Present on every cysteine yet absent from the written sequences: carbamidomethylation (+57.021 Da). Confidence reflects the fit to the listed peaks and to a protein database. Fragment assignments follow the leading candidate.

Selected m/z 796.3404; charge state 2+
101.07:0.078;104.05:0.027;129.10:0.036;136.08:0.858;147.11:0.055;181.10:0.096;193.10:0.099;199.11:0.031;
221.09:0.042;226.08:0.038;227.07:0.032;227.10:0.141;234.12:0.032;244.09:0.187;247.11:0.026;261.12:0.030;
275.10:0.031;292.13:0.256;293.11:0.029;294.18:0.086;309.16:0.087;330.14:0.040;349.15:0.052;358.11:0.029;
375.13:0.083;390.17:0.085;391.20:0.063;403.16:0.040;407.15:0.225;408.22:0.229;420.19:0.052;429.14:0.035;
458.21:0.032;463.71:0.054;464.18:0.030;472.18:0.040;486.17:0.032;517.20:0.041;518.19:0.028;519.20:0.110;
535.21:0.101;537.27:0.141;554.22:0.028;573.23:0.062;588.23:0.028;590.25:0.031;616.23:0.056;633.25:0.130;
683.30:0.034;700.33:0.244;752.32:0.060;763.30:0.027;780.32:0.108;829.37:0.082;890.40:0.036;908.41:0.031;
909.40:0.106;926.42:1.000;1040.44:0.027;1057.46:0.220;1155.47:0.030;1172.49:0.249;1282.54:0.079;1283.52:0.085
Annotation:
y1 147.11
y2 294.18
y3 408.22
y4 537.27
y5 700.33
y6 829.37
y7 926.42
y7(2+) 463.71
y8 1057.46
y9 1172.49
b3 292.13
b4 420.19
b5 535.21
y1-H2O 129.10
y5-NH3 683.30
y7-H2O 908.41
y7-NH3 909.40
y8-NH3 1040.44
y9-NH3 1155.47
y10-H2O 1282.54
y10-NH3 1283.52
b4-NH3 403.16
b5-H2O 517.20
b5-NH3 518.19
a2 101.07
internal GY-CO 193.10
internal PE-CO 199.11
internal GY 221.09
internal PE 227.10
internal QD 244.09
internal EY-H2O 275.10
internal EY 293.11
internal GYQ 349.15
internal QDM 375.13
internal YQD 407.15
internal GYQD 464.18
internal YENF 554.22
internal PEYEN 633.25
internal PEYENF 780.32
imm. M 104.05
imm. Y 136.08
Peptide candidates:
1) AGYQDMPEYENFK [99%]
Explained intensity: 83%
Cleavages seen: 10 of 12
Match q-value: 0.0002
Measured neutral mass: 1590.666 Da
Order taken from the database: A1-Y3

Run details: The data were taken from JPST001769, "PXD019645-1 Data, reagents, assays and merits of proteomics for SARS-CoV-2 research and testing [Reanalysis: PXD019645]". Peptides were produced with trypsin as the protease. The spectra were recorded on Orbitrap Fusion Lumos.